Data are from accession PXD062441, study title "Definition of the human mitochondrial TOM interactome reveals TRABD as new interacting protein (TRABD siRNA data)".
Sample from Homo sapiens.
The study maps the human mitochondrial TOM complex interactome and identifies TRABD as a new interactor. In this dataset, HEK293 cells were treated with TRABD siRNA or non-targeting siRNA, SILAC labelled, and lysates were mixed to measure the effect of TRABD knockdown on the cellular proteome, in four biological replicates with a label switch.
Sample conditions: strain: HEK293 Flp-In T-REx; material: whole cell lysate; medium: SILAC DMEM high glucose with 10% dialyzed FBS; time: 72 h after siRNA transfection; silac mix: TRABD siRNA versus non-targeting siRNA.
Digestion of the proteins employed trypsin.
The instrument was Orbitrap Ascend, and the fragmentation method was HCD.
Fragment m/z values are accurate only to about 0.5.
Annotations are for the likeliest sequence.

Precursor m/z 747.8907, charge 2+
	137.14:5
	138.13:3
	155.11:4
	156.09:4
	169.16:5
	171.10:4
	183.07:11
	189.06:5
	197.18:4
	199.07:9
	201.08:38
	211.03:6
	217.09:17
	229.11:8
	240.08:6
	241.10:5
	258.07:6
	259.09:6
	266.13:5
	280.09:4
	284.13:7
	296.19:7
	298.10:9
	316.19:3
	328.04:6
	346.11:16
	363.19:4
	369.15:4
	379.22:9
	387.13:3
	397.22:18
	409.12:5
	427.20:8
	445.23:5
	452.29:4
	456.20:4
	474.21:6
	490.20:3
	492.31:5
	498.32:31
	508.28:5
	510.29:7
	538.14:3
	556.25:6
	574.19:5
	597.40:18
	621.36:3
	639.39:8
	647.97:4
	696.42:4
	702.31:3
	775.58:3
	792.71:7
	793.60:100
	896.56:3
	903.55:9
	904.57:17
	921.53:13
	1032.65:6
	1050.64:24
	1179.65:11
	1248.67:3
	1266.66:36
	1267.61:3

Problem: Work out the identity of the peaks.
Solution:
ion	m/z
y1 +K(+8)	155.11
y2 +E	284.13
y3 +L	397.22
y4 +T	498.32
y5 +V	597.40
y6 +V	696.42
y7 +P	793.60
y8 +Q	921.53
y9 +E	1050.64
y10 +E	1179.65
y11 +S	1266.66
b2 +EV	229.11
b3 +S	316.19
b4 +E	445.23
b5 +E	574.19
b6 +Q	702.31
y1-H2O	137.14
y2-H2O	266.13
y3-H2O	379.22
y7-H2O	775.58
y8-H2O	903.55
y8-NH3	904.57
y9-H2O	1032.65
y11-H2O	1248.67
b2-H2O	211.03
b3-H2O	298.10
b4-H2O	427.20
b5-H2O	556.25
a2	201.08
y11 iso1	1267.61

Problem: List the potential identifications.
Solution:
* EVSEEQPVVTLEK(+8): 0.99

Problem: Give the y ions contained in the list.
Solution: y1, y2, y3, y4, y5, y6, y7, y8, y9, y10 and y11.

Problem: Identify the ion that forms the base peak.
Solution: At m/z 793.60 the ion is y7, which denotes the last 7 residues (PVVTLEK), charge 1+.

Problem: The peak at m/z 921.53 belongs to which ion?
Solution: For m/z 921.53, the assignment is y8: the last 8 residues (QPVVTLEK), charge 1+.

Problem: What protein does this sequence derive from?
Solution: Nuclear autoantigenic sperm protein (NASP, P49321), residues 276 to 288.